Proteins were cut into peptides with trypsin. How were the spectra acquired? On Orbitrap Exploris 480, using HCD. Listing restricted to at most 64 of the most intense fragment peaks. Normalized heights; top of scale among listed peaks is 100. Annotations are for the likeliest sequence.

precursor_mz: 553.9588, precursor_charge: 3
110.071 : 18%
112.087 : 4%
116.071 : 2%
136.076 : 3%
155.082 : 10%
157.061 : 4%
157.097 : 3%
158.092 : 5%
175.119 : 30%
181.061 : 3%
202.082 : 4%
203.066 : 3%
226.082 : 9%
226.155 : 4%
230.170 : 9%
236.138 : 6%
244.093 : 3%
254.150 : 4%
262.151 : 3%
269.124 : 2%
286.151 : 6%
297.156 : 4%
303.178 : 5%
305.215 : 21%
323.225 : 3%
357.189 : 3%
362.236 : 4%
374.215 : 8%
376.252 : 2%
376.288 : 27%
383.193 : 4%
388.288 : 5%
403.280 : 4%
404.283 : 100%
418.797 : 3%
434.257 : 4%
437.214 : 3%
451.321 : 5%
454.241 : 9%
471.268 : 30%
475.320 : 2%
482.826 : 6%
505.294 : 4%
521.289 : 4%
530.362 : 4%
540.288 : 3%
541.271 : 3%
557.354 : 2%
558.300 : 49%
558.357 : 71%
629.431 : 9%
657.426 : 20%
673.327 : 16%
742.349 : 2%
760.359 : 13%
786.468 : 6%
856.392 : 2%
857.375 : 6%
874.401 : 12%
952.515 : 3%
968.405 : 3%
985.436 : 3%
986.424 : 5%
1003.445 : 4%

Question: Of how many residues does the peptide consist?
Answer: 13 residues long.

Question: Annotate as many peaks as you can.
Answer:
175.119,y1
303.178,y2
374.215,y3
471.268,y4
236.138,y4^2+
558.300,y5
673.327,y6
760.359,y7
874.401,y8
1003.445,y9
404.283,b1
558.357,b3
657.426,b4
786.468,b5
158.092,y1-NH3
286.151,y2-NH3
357.189,y3-NH3
454.241,y4-NH3
540.288,y5-H2O
541.271,y5-NH3
742.349,y7-H2O
856.392,y8-H2O
857.375,y8-NH3
985.436,y9-H2O
986.424,y9-NH3
376.288,a1
530.362,a3
629.431,a4
155.082,internal-PG
157.097,internal-GV
202.082,internal-NS
203.066,internal-SD
226.082,internal-EN-H2O
244.093,internal-EN
254.150,internal-PGV
297.156,internal-PAQ
383.193,internal-PGVE
112.087,Imm-R-NH3
305.215,tag ion

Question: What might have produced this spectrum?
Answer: (+304.21)-VPGVENSDSPAQR
Confidence in the match: high
Lower-ranked matches: none in contention

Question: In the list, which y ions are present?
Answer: y1, y2, y3, y4, y5, y6, y7, y8 and y9.

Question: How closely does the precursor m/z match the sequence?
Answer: Computed m/z 553.9589, giving -0.2 ppm error.